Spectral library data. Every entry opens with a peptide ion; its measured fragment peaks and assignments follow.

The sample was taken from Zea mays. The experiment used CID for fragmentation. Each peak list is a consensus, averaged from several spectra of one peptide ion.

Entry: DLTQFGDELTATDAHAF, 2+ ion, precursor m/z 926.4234
1. 202.120 = 728
2. 284.153 = 897
3. 312.144 = 935 [b3-H2O]
4. 330.160 = 2755 [b3]
5. 347.196 = 1093
6. 374.175 = 3453 [y3]
7. 375.171 = 751
8. 440.207 = 3732 [b4-H2O]
9. 445.215 = 1793 [y4]
10. 458.217 = 2238 [b4]
11. 518.235 = 793
12. 549.226 = 1471
13. 560.236 = 3192 [y5]
14. 577.294 = 1353 [a5]
15. 587.261 = 1050 [b5-H2O]
16. 588.269 = 1368 [b5-NH3]
17. 605.281 = 10000 [b5]
18. 644.288 = 1559 [b6-H2O]
19. 661.284 = 6368 [y6]
20. 662.296 = 3794 [b6]
21. 663.286 = 931
22. 668.303 = 1138
23. 688.397 = 812
24. 697.806 = 2923 [y13++]
25. 722.322 = 1046
26. 732.324 = 7673 [y7]
27. 752.839 = 878 [y14-H2O++]
28. 753.827 = 1042
29. 761.841 = 931 [y14++]
30. 762.338 = 2798
31. 777.323 = 1356 [b7]
32. 778.325 = 1452
33. 785.845 = 801
34. 803.843 = 1356 [y15-NH3++]
35. 804.833 = 1035
36. 812.354 = 4322 [y15++]
37. 833.368 = 9943 [y8]
38. 835.137 = 889
39. 882.905 = 747
40. 888.365 = 1093 [b8-H2O]
41. 906.359 = 2238 [b8]
42. 908.896 = 2816
43. 909.385 = 1253
44. 910.417 = 1238
45. 917.418 = 3272 [p-H2O++]
46. 917.908 = 4100 [p-NH3++]
47. 918.898 = 1008
48. 946.443 = 3675 [y9]
49. 948.458 = 1169
50. 985.425 = 1272
51. 1019.447 = 1721
52. 1019.459 = 2238 [b9]
53. 1020.460 = 2426 [b9 isotope]
54. 1022.457 = 1085
55. 1075.499 = 2257 [y10]
56. 1082.449 = 1077
57. 1101.041 = 743
58. 1103.481 = 847 [b10-NH3]
59. 1120.496 = 962 [b10]
60. 1190.516 = 1985 [y11]
61. 1247.537 = 5607 [y12]
62. 1248.546 = 6107 [y12 isotope]
63. 1394.615 = 751 [y13]
64. 1395.607 = 2188
P(correct): 0.99

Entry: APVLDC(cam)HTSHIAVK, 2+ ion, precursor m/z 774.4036
1. 246.180 = 2231 [y2]
2. 268.158 = 2793 [b3]
3. 317.215 = 6140 [y3]
4. 353.249 = 980 [a4]
5. 381.244 = 3938 [b4]
6. 426.238 = 1415
7. 430.288 = 1210
8. 488.705 = 1046
9. 496.268 = 3392 [b5]
10. 510.264 = 1736
11. 513.297 = 1530
12. 518.743 = 1040
13. 526.764 = 2160 [y9++]
14. 547.260 = 1234
15. 550.734 = 1415 [b10-H2O++]
16. 559.748 = 3308 [b10++]
17. 565.292 = 1506
18. 572.225 = 1058
19. 584.274 = 1125 [y10++]
20. 584.778 = 2099
21. 602.793 = 1972
22. 616.291 = 2196 [b11++]
23. 616.787 = 2793 [b11++ isotope]
24. 632.316 = 1548
25. 637.822 = 1064
26. 639.812 = 1100
27. 640.815 = 5242 [y11++]
28. 643.805 = 1198
29. 651.805 = 10000 [b12++]
30. 652.837 = 1125
31. 654.381 = 3000 [y6]
32. 656.297 = 2099 [b6]
33. 687.848 = 1869
34. 690.356 = 1452 [y12++]
35. 690.849 = 5562
36. 701.339 = 5238 [b13++]
37. 702.378 = 1192
38. 722.325 = 1100 [internal-PVLDC(cam)H]
39. 736.304 = 1210
40. 738.879 = 5619 [y13++]
41. 739.375 = 5841 [y13++ isotope]
42. 755.428 = 4071 [y7]
43. 756.364 = 1645
44. 765.384 = 5648 [p-H2O++]
45. 765.892 = 9098 [p-NH3++]
46. 777.523 = 998
47. 850.378 = 1342
48. 891.405 = 1156
49. 892.491 = 2904 [y8]
50. 893.482 = 1294 [y8 isotope]
51. 894.399 = 1179 [b8]
52. 922.378 = 1173
53. 964.427 = 1192
54. 981.430 = 1621 [b9]
55. 1052.523 = 2685 [y9]
56. 1090.506 = 1106 [a10]
57. 1118.491 = 1010 [b10]
58. 1119.495 = 1513
59. 1167.542 = 2806 [y10]
60. 1169.553 = 1113
61. 1203.594 = 1156
62. 1231.572 = 3944 [b11]
63. 1280.628 = 1803 [y11]
64. 1302.600 = 1621 [b12]
P(correct): 0.99

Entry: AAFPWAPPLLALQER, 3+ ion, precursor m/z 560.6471
1. 432.214 = 2220 [y3]
2. 470.276 = 1429 [y8++]
3. 518.804 = 3516 [y9++]
4. 545.297 = 3796 [y4]
5. 599.291 = 1242
6. 616.332 = 10000 [y5]
7. 644.310 = 3281 [b6]
8. 662.356 = 1741 [internal-PWAPPL]
9. 729.415 = 6016 [y6]
10. 809.426 = 1469
11. 842.499 = 2072 [y7]
12. 939.546 = 4041 [y8]
13. 1036.598 = 3137 [y9]
14. 1107.638 = 1526 [y10]
P(correct): 0.99

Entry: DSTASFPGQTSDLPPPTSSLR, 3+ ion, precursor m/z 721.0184
1. 304.109 = 674 [b3]
2. 357.137 = 634 [b4-H2O]
3. 375.143 = 759 [b4]
4. 379.207 = 766 [y7++]
5. 379.712 = 963
6. 427.734 = 6592 [y8++]
7. 462.255 = 526 [y4]
8. 503.186 = 348
9. 520.208 = 549
10. 555.215 = 422
11. 573.221 = 1686
12. 586.239 = 2546 [internal-PGQTSD]
13. 591.229 = 1097 [b6-H2O]
14. 603.269 = 433
15. 609.247 = 1328 [b6]
16. 659.289 = 264
17. 660.360 = 1564 [y6]
18. 661.351 = 580
19. 671.328 = 679
20. 679.654 = 450
21. 681.314 = 588
22. 685.324 = 2627
23. 688.285 = 549 [b7-H2O]
24. 706.301 = 452 [b7]
25. 714.988 = 652 [p-H2O+++]
26. 715.299 = 824
27. 717.338 = 880
28. 733.318 = 710
29. 757.412 = 5469 [y7]
30. 767.876 = 417 [y15-H2O++]
31. 768.381 = 468 [y15-NH3++]
32. 776.893 = 5205 [y15++]
33. 780.347 = 404
34. 837.448 = 424 [y8-NH3]
35. 847.394 = 403
36. 850.426 = 999 [y16++]
37. 854.464 = 10000 [y8]
38. 885.432 = 445 [y17-NH3++]
39. 891.366 = 973 [b9]
40. 894.445 = 863
41. 933.414 = 505
42. 934.419 = 724
43. 950.903 = 507
44. 967.536 = 599 [y9]
45. 1064.488 = 217
46. 1169.596 = 583 [y11]
47. 1194.479 = 1055 [b12]
48. 1271.665 = 322
49. 1289.537 = 497 [b13-H2O]
50. 1307.564 = 587 [b13]
51. 1308.553 = 661 [b13 isotope]
P(correct): 0.99

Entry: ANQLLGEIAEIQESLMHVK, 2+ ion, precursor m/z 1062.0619
1. 246.178 = 2967 [y2]
2. 314.139 = 6018 [b3]
3. 382.201 = 2284
4. 383.237 = 2571 [y3]
5. 384.180 = 2055
6. 410.196 = 1988 [b4-NH3]
7. 427.225 = 7976 [b4]
8. 455.277 = 2175
9. 523.275 = 2854 [b5-NH3]
10. 540.305 = 4746 [b5]
11. 580.309 = 2230 [b6-NH3]
12. 581.304 = 1275 [b6-NH3 isotope]
13. 597.325 = 2800 [b6]
14. 613.285 = 2135
15. 627.360 = 1954 [y5]
16. 637.382 = 6471
17. 698.374 = 2081 [a7]
18. 709.344 = 2692 [b7-NH3]
19. 714.392 = 2139 [y6]
20. 726.367 = 10000 [b7]
21. 793.430 = 1706
22. 822.422 = 4007 [b8-NH3]
23. 840.444 = 3501 [y15-NH3++]
24. 843.426 = 2782 [y7]
25. 848.934 = 2150 [y15++]
26. 849.436 = 2790 [y15++ isotope]
27. 873.468 = 1720
28. 906.480 = 2506
29. 910.491 = 2156 [b9]
30. 911.486 = 3086
31. 969.512 = 1589 [y17++]
32. 971.492 = 4563 [y8]
33. 972.477 = 2687
34. 1033.478 = 3667
35. 1039.528 = 1911 [b10]
36. 1053.543 = 3711 [p-NH3++]
37. 1055.539 = 2771
38. 1084.571 = 3438 [y9]
39. 1284.641 = 4054 [y11]
40. 1397.727 = 3935 [y12]
41. 1583.772 = 1415 [y14]
42. 1584.795 = 2400 [y14 isotope]
P(correct): 0.99